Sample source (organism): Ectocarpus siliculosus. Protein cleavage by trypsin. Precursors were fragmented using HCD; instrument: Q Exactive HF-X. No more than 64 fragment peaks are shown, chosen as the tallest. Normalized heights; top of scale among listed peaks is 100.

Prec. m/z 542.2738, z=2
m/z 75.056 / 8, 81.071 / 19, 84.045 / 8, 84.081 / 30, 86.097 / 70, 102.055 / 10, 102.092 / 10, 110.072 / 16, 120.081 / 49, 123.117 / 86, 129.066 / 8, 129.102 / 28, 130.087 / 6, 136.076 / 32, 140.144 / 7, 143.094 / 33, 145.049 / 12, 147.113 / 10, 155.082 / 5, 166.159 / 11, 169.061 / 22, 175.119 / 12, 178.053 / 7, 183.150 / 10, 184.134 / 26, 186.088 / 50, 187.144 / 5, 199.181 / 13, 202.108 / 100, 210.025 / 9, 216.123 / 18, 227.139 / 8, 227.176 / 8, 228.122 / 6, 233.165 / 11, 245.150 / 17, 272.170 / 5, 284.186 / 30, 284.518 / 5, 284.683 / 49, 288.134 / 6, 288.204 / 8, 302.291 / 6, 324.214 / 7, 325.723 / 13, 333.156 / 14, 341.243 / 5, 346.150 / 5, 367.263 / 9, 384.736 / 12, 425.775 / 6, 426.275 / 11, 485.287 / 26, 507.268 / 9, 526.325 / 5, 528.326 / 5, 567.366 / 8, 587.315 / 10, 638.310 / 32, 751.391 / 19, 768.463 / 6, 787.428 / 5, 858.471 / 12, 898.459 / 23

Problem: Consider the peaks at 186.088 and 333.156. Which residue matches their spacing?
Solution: gap=147.068; residue=phenylalanine (F); residue mass=147.068

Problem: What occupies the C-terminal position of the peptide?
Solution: R = arginine.

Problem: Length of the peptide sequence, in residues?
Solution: A total of 9 residues.

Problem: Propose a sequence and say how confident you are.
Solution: GQFIMQFGR
ID confidence: 0.99

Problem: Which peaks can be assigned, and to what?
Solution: 84.045 -> Q-17 immonium | 86.097 -> L/I immonium | 120.081 -> F immonium | 169.061 -> b2-17 | 175.119 -> y1 | 186.088 -> b2 | 333.156 -> b3 | 507.268 -> y4 | 638.310 -> y5 | 751.391 -> y6 | 898.459 -> y7